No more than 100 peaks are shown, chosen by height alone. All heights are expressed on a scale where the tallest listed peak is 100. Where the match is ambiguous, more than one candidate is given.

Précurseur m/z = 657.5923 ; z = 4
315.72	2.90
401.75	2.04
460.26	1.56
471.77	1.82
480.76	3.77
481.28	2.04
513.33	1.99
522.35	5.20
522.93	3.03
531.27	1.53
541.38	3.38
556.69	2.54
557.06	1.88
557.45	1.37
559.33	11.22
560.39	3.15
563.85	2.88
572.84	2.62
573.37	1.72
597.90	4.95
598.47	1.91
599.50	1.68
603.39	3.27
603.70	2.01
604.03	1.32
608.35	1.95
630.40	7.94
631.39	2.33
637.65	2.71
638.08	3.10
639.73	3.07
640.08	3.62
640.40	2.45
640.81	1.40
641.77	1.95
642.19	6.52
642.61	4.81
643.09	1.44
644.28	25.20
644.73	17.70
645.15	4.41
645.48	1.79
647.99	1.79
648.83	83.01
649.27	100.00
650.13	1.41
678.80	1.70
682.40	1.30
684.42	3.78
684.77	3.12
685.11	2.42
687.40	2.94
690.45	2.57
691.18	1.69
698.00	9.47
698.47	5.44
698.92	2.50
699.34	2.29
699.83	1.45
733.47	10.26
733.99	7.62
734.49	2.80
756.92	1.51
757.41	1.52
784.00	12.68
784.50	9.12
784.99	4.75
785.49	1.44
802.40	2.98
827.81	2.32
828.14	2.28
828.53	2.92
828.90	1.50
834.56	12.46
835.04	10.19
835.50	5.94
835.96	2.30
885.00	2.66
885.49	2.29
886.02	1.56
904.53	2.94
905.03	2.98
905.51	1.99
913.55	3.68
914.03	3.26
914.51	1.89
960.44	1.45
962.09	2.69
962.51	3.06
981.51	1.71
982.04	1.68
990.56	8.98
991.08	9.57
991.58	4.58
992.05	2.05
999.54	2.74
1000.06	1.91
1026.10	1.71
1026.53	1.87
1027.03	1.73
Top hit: KTDDVAGDGTTTATVLAQSLVHEGLK
Chance of being right: 0.99
Alternative assignments: nothing close
Theoretical neutral mass: 2626.3450 Da | Bonds covered: 9 of 25 | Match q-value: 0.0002 | Protein match: Chaperonin GroEL (groEL, B7GPR8) | Observed mass: 2626.340 Da | Order not shown by the fragments: K1-V5, T14-K26
Fragment ions:
ion	m/z
b5	559.33
b5 M+1	560.39
b6	630.40
b6 M+1	631.39
b7	687.40
y13²⁺	698.00
y14²⁺	733.47
y15²⁺	784.00
b8	802.40
y16²⁺	834.56
y17²⁺	885.00
y20-H2O²⁺	990.56
y20²⁺	999.54

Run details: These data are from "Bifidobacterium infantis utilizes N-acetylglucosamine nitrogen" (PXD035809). Organisms in this study: Bifidobacterium longum subsp. infantis and Bifidobacterium longum subsp. infantis ATCC 15697 = JCM 1222 = DSM 20088. Sample conditions: strain: ATCC 15697 (UMA 272); material: cells; medium: modified MRS with L-cysteine 0.03% only; time: mid-exponential phase. enzyme=trypsin. Measurements were performed with Orbitrap Fusion as the instrument. MS2 resolution: low (0.5 m/z tolerance).